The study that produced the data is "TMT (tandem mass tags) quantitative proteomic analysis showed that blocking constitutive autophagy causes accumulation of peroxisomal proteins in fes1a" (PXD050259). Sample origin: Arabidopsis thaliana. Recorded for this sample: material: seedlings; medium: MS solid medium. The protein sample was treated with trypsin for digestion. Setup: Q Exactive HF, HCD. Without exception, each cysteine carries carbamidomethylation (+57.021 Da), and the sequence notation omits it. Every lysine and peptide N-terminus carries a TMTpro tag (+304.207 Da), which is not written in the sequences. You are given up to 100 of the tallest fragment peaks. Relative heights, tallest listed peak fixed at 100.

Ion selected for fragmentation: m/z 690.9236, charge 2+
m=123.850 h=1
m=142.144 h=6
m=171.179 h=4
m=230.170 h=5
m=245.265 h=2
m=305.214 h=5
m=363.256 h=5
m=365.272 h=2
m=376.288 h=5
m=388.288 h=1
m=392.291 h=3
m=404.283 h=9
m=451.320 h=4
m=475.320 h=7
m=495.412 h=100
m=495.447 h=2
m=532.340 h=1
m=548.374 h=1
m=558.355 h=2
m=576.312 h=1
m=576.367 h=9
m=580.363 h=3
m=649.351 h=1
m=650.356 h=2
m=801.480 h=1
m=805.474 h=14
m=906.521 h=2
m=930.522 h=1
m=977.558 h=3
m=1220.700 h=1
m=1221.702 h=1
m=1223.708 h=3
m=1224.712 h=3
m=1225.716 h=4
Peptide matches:
- VATPQEK (prob. 0.99)
Intensity explained: 31% | Bond coverage: 5 of 6 | Measured neutral mass: 1379.833 Da | Termini: one end was not made by the enzyme | Residues whose order the peaks leave open: P4-Q5
Peak annotations: {"y1": 451.320, "y2": 580.363, "y4": 805.474, "y5": 906.521, "y6": 977.558, "b1": 404.283, "b2": 475.320, "b3": 576.367, "b5": 801.480, "b6": 930.522, "b3-18": 558.355, "a1": 376.288, "a3": 548.374, "intact tag": 305.214}